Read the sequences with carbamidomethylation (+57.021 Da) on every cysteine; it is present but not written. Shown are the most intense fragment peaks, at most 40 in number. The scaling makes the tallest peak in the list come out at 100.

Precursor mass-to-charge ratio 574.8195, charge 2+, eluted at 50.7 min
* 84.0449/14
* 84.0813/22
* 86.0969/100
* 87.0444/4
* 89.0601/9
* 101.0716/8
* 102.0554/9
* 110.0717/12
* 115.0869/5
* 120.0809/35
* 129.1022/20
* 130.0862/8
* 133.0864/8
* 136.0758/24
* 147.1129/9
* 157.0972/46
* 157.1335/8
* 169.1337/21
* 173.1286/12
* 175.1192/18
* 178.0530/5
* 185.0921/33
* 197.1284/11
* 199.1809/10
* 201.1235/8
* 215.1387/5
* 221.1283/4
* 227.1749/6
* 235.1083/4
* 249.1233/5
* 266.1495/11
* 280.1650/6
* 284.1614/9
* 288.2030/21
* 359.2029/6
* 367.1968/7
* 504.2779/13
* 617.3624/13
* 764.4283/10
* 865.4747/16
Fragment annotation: 175.1192 -> y1, 288.2030 -> y2, 504.2779 -> y4, 617.3624 -> y5, 764.4283 -> y6, 865.4747 -> y7, 185.0921 -> b2, 284.1614 -> b3, 266.1495 -> b3-H2O, 367.1968 -> b4-H2O, 157.0972 -> a2, 169.1337 -> internal-PV-CO, 173.1286 -> internal-VT-CO, 197.1284 -> internal-PV, 201.1235 -> internal-VT, 221.1283 -> internal-TF-CO, 249.1233 -> internal-TF, 84.0449 -> Imm-E-H2O, 86.0969 -> Imm-L/I, 102.0554 -> Imm-E, 120.0809 -> Imm-F
Possible identities: {"SPVTFLSELR": 0.99}
Calculated mass: 1147.6237 Da
Error: +0.6 ppm
Share of listed intensity explained: 70%
Precursor neutral mass: 1147.624 Da

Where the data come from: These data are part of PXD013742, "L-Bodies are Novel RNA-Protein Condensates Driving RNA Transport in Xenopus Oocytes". This sample is of Xenopus laevis origin. Sample conditions: material: oocyte lysate, cross-linked, size-exclusion void-volume fractions; time: stage II oocyte. The digesting enzyme was trypsin. MS instrument: Q Exactive.